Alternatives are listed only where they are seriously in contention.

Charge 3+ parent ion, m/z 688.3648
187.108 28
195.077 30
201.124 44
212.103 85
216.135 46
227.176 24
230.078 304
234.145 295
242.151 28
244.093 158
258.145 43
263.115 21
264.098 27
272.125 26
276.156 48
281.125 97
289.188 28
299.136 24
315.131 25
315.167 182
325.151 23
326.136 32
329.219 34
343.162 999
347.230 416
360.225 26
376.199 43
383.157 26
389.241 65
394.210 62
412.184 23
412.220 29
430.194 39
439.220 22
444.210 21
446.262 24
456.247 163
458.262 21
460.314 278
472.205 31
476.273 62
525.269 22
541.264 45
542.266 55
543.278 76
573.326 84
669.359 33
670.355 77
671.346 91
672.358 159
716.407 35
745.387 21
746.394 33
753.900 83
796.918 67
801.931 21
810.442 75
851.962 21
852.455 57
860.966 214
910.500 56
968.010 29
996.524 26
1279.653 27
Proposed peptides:
1) AGDVTIARPNQSHGLRNEK (secure, 99%)
Mods: none
Elemental formula: C85H143N31O29
Theoretical neutral mass: 2062.0668 Da
Precursor error: +2.8 ppm
Intensity explained: 40%
Backbone bonds with an ion: 9 of 18
Precursor neutral mass: 2062.073 Da
Interpreted peaks: 343.162 b4, 860.966 y15(2+), 315.167 a4, 244.093 b3, 753.900 y13(2+), 810.442 y14(2+), 852.455 y15-17(2+), 910.500 y16(2+), 276.156 y2, 258.145 y2-18, 716.407 y6, 968.010 y17(2+), 1279.653 y11, 272.125 internal GDV, 996.524 y18(2+), 325.151 b4-18, 444.210 b5, 801.931 y14-17(2+), 745.387 y13-17(2+), 851.962 y15-18(2+)

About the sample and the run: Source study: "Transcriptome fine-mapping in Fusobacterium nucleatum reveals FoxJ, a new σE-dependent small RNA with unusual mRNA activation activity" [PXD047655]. The sample was prepared from Fusobacterium nucleatum subsp. nucleatum ATCC 23726. The sample: strain: ATCC 23726; material: cells; genome: NZ_CP028109.1. For digestion, trypsin was used. Setup: Orbitrap Fusion, HCD.